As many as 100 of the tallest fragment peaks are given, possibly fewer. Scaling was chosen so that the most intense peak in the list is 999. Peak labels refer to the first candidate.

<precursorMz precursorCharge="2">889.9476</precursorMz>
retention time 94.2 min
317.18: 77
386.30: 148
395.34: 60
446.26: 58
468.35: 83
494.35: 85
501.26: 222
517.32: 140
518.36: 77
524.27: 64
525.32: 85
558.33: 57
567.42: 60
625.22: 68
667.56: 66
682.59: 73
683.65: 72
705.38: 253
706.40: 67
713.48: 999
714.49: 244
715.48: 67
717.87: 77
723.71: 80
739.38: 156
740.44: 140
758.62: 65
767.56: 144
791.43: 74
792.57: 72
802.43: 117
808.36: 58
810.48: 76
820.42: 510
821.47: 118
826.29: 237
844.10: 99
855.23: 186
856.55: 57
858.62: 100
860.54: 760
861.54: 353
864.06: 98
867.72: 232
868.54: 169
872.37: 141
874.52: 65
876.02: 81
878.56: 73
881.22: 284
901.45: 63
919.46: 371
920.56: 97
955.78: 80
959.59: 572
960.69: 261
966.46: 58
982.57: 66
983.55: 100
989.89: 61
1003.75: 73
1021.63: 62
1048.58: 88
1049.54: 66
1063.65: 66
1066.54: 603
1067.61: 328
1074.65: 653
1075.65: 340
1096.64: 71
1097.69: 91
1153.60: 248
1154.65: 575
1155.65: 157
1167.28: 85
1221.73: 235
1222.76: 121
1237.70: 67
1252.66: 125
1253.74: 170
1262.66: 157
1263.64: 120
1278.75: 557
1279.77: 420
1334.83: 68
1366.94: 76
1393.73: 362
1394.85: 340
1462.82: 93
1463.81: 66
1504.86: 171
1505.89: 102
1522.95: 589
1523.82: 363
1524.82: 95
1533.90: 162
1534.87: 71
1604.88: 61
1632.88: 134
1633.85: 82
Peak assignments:
y3+: 317.18
y4+: 446.26
y5+: 517.32
y7+: 713.48
y8+: 860.54
y9+: 959.59
y10+: 1074.65
y11+: 1221.73
y12+: 1278.75
y13+: 1393.73
y14+: 1522.95
b3+: 386.30
b4+: 501.26
b5+: 558.33
b6+: 705.38
b7+: 820.42
b8+: 919.46
b9+: 1066.54
b11+: 1262.66
b13+: 1462.82
b14+: 1533.90
b14++: 767.56
b15+: 1632.88
y14-H2O+: 1504.86
b7-H2O+: 802.43
b8-H2O+: 901.45
b9-H2O+: 1048.58
a15+: 1604.88
p-H2O++: 881.22
b6+ 13C: 706.40
y7+ 13C: 714.49
b7+ 13C: 821.47
y8+ 13C: 861.54
b8+ 13C: 920.56
y9+ 13C: 960.69
b9+ 13C: 1067.61
y10+ 13C: 1075.65
y11+ 13C: 1222.76
b11+ 13C: 1263.64
y12+ 13C: 1279.77
y13+ 13C: 1394.85
b13+ 13C: 1463.81
y14-H2O+ 13C: 1505.89
y14+ 13C: 1523.82
b14+ 13C: 1534.87
Peptide call: (cam)-AKEDGFDVFPVAEAVK
Est. probability: 0.85
Modifications: carbamidomethylation on the N-terminus | Calculated monoisotopic mass: 1777.8887 Da | Bond coverage: 13 of 15 | Protein's organism: Staphylococcus aureus | Precursor neutral mass: 1777.881 Da | Stretches of unproven order: A1-K2, P10-V11

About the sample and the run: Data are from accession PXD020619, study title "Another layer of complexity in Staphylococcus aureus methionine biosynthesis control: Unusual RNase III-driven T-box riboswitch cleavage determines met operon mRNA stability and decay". Taxonomy: Staphylococcus aureus subsp. aureus str. Newman. Experimental condition: strain: Newman; material: cells; medium: chemically defined medium without methionine; treatment: methionine addition after methionine deprivation; dose: 10 mM methionine; time: 240 min after methionine addition; method: Orbitrap Elite, label-free. The digestion used trypsin. Peptide fragmentation: CID. Low-resolution MS/MS; allow 0.5 m/z on fragment masses.